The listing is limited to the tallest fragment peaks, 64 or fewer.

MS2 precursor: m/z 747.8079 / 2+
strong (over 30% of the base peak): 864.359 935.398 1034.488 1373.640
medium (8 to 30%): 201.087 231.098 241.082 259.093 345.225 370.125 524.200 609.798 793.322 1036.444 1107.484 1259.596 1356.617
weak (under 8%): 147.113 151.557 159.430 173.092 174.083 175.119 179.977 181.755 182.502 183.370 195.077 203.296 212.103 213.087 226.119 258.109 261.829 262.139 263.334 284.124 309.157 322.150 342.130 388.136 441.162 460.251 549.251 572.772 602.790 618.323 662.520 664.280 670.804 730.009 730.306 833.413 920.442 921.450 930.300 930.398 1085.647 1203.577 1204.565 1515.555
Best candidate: EEEATAAEDTADDK
Certainty: 99%
Mods: none
Chemical formula: C58H91N15O31
Error: +0.5 ppm
Share of listed intensity explained: 37%
Cleavages seen: 10 of 13
Taxon: Mus musculus
Measured neutral mass: 1493.601 Da
Fragment annotation: y1 = 147.113, a2 = 231.098, b2-H2O = 241.082, b2 = 259.093, y2 = 262.139, b3-H2O = 370.125, b3 = 388.136, b4-H2O = 441.162, y5 = 549.251, y6 = 664.280, y7 = 793.322, y8 = 864.359, y9 = 935.398, y10 = 1036.444, y11 = 1107.484

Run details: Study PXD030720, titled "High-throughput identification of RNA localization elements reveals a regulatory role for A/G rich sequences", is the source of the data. Sample organism: Mus musculus. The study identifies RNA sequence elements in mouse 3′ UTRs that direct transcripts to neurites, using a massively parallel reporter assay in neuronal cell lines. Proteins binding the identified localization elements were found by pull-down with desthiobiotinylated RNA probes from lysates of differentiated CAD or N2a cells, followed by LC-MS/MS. Sample conditions: material: RNA pull-down eluate from differentiated neuronal cell lysate; extract: desthiobiotinylated RNA affinity purification. enzyme=trypsin. The spectra were recorded on Q Exactive HF. The peak lists were processed by MaxQuant, which moves fragments of known charge to their 1+ m/z.